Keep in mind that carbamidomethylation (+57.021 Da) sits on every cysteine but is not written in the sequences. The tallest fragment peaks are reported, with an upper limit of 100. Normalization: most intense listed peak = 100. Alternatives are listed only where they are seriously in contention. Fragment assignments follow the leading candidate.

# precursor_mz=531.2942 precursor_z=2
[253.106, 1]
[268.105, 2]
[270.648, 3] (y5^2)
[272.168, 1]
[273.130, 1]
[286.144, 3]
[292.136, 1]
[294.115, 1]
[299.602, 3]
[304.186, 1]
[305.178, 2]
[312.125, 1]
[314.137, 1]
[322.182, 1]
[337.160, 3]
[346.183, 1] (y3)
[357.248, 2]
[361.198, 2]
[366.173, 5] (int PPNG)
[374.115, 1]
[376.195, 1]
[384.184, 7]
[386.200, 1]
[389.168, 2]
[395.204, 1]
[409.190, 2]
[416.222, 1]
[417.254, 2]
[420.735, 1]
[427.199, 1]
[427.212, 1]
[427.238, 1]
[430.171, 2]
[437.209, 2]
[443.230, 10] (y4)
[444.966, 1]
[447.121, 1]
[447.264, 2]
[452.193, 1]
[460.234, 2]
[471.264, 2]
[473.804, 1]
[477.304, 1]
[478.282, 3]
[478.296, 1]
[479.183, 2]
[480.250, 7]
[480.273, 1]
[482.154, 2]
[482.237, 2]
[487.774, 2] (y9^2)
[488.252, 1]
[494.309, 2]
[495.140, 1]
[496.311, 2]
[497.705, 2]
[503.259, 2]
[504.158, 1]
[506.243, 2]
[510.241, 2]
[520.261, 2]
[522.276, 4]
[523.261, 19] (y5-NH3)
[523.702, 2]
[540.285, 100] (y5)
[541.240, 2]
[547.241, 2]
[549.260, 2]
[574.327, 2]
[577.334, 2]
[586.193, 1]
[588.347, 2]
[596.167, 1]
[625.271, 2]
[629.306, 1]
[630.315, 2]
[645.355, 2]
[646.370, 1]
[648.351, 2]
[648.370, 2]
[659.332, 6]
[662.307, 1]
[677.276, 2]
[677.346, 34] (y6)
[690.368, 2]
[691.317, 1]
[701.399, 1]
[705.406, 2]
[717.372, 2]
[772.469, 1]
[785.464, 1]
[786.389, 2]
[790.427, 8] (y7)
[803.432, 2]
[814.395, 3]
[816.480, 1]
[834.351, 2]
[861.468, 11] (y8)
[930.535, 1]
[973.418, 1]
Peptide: SIALHPPNGR
Certainty: 99%
Not ruled out: nothing close
Calculated mass: 1060.5778 Da
Precursor mass error: -3.7 ppm
Measured neutral mass: 1060.574 Da
Order taken from the database: N8-R10

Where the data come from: The sample was digested using trypsin. Tandem mass spectra were obtained on timsTOF Pro.